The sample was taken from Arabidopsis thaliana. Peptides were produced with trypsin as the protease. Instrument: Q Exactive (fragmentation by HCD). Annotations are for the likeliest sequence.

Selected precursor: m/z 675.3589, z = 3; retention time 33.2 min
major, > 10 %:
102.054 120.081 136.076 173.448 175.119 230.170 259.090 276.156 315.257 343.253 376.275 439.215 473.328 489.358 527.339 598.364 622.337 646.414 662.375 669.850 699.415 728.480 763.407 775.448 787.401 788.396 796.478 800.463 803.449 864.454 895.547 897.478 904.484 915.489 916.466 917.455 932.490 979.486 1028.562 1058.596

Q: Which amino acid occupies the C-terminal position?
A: Arginine, written R.

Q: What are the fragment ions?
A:
| m/z | ion |
|---|---|
| 102.054 | imm(E) |
| 120.081 | imm(F) |
| 175.119 | y1 |
| 230.170 | intact tag |
| 315.257 | a1 |
| 343.253 | b1 |
| 527.339 | b3 |
| 598.364 | y5-CH4SO |
| 699.415 | y6-CH4SO |
| 763.407 | y6 |
| 775.448 | a5 |
| 800.463 | y7-CH4SO |
| 803.449 | b5 |
| 864.454 | y7 |
| 915.489 | y8-CH4SO |
| 932.490 | b6 |
| 979.486 | y8 |

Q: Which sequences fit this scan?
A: (tmt)-LPSFEELDTTNM(ox)LLR
ID confidence: 99%

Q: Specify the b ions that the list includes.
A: b1, b3, b5 and b6.

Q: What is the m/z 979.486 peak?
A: The peak at m/z 979.486 is the ion y8, which here means the last 8 residues (DTTNMLLR), charge 1+.

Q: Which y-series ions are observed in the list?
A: y1, y6, y7 and y8.

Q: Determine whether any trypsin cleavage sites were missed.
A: None present.